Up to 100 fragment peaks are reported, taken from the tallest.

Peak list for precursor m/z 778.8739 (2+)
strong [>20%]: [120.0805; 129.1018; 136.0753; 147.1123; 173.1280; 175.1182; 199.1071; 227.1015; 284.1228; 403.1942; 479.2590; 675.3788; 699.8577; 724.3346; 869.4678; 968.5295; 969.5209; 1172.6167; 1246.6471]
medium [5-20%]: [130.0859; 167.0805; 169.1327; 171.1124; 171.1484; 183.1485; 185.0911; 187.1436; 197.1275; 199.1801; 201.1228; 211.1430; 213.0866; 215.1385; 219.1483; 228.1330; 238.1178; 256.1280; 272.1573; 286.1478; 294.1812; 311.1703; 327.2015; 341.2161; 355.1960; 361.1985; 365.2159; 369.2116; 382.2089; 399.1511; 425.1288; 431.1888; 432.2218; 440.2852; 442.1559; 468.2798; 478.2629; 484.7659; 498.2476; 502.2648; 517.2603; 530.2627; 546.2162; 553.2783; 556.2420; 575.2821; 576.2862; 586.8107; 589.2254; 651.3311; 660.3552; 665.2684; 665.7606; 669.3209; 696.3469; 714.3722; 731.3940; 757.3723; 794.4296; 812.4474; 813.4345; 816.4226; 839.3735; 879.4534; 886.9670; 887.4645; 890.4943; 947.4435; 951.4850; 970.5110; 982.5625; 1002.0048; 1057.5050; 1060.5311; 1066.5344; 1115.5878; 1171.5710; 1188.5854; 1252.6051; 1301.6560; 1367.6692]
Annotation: Imm-F = 120.0805, y1-H2O = 129.1018, y1-NH3 = 130.0859, y1 = 147.1123, int PEG = 284.1228, y2 = 294.1812, int PVN = 311.1703, y3 = 365.2159, int PVNA = 382.2089, int PEGF = 431.1888, int VNAF = 432.2218, b4 = 442.1559, y4 = 479.2590, y9²⁺ = 484.7659, y11²⁺ = 586.8107, b5 = 589.2254, y12²⁺ = 651.3311, y6 = 675.3788, y13²⁺ = 699.8577, y7 = 812.4474, y8 = 869.4678, y9 = 968.5295, y10 = 1115.5878, y11 = 1172.6167, y12 = 1301.6560
Possible sequences: {"[+43.0058]-DPEGFVGHPVNAFK": "99%"}
Chemical formula: C71H101N19O21 | Monoisotopic mass: 1555.7419 Da | Mass error: -5.6 ppm | Explained intensity: 44% | Bonds covered: 12 of 13 | From protein: Prolyl 4-hydroxylase subunit alpha-1 (P4HA1, P13674) | Position in protein: 73-86 | Organism: Homo sapiens | Measured neutral mass: 1555.733 Da

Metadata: Source species: Homo sapiens. Recorded for this sample: run type: fraction series; strain: HEK293; material: cells; dose: 1 mg peptide; fraction: 02. Proteins were subjected to digestion with trypsin. The spectra were recorded with HCD fragmentation.